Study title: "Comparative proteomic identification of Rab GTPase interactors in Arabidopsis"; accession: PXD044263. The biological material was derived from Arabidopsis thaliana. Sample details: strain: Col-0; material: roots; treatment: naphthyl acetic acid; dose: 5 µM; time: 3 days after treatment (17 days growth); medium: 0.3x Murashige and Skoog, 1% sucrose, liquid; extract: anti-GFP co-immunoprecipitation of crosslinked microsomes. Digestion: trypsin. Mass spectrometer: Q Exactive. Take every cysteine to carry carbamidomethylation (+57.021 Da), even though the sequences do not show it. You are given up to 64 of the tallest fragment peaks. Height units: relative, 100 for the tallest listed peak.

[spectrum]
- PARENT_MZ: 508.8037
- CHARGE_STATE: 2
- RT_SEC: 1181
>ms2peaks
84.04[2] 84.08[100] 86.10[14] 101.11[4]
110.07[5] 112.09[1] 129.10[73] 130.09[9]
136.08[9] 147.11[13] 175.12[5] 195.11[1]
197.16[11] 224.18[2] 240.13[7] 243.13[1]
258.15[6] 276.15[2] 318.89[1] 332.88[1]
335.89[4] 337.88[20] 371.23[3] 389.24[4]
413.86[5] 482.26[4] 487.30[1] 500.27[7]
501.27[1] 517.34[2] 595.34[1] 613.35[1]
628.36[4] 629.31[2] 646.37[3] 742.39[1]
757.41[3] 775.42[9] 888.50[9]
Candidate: KIEEKLEK
Estimated probability: 99%
Modifications: none
Error: +1.5 ppm
Share of listed intensity explained: 77%
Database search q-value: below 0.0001
From protein: Remorin (DBP, O80837)
Stretches of unproven order: none
Peak annotations: 84.04 -> imm. E-H2O, 84.08 -> imm. K-NH3, 86.10 -> imm. L/I, 101.11 -> a1, 129.10 -> y1-H2O, 130.09 -> y1-NH3, 147.11 -> y1, 224.18 -> b2-H2O, 258.15 -> y2-H2O, 276.15 -> y2, 371.23 -> b3, 389.24 -> y3, 482.26 -> b4-H2O, 500.27 -> b4, 517.34 -> y4, 628.36 -> b5, 646.37 -> y5, 757.41 -> y6-H2O, 775.42 -> y6, 888.50 -> y7